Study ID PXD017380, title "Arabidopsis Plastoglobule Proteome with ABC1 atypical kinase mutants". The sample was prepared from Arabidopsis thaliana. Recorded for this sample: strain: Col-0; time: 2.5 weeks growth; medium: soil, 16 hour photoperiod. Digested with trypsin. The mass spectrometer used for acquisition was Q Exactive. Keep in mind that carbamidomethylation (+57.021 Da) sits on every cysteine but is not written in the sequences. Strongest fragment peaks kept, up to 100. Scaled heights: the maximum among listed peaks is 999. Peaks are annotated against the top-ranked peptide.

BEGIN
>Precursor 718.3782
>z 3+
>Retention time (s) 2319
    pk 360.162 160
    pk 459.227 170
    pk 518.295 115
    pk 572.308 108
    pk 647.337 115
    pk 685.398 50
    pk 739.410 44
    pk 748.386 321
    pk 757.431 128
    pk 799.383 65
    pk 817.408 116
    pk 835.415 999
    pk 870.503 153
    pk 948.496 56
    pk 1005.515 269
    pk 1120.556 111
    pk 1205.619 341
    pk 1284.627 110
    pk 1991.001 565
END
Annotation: 518.295 -> y4, 647.337 -> y5 +E, 748.386 -> y6 +T, 835.415 -> y7 +S, 948.496 -> y8 +I, 1005.515 -> y9 +G, 1120.556 -> y10 +D, 757.431 -> b7, 870.503 -> b8 +I, 1205.619 -> b11 +YDG, 817.408 -> y7-H2O, 739.410 -> b7-H2O, 459.227 -> internal-PFDV, 572.308 -> internal-PFDVI
Candidate: GKPFDVIIYDGISTEETLR
Probability correct: 0.99
Next best: none
Mods: none | Formula: C97H153N23O32 | Error: +3.5 ppm | Explained intensity: 76% | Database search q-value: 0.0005 | Measured neutral mass: 2152.113 Da